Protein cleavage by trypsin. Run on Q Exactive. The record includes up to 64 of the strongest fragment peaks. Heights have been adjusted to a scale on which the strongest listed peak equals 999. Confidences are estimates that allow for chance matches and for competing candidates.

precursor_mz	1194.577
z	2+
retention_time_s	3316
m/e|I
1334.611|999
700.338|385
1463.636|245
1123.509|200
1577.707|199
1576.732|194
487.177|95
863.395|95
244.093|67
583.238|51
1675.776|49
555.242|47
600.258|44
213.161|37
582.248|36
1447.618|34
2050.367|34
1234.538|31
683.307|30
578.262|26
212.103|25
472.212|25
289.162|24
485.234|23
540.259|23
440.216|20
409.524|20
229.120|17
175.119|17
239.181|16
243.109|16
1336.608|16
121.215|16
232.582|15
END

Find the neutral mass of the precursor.
Take the m/z, subtract 1.00728, multiply what remains by 2, and you get 2387.139 Da.

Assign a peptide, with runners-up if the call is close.
IDAGNELVLEPNPYYPNAENR
Confidence in the match: confident, 99%

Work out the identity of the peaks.
175.12: y1
289.16: y2
700.34: y6
863.40: y7
1123.51: y9
1334.61: y11
1463.64: y12
1576.73: y13
1675.78: y14
229.12: b2
600.26: b6
472.21: y4-NH3
683.31: y6-NH3
582.25: b6-H2O
583.24: b6-NH3
212.10: internal PN
243.11: internal AGN
244.09: internal NE

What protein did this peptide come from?
Oligopeptide-binding protein oppA (TPE_2006, S5ZVY6, Treponema pedis), residues 183 to 203.

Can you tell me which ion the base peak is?
The ion y11 accounts for m/z 1334.611: the last 11 residues (PNPYYPNAENR), charge 1+.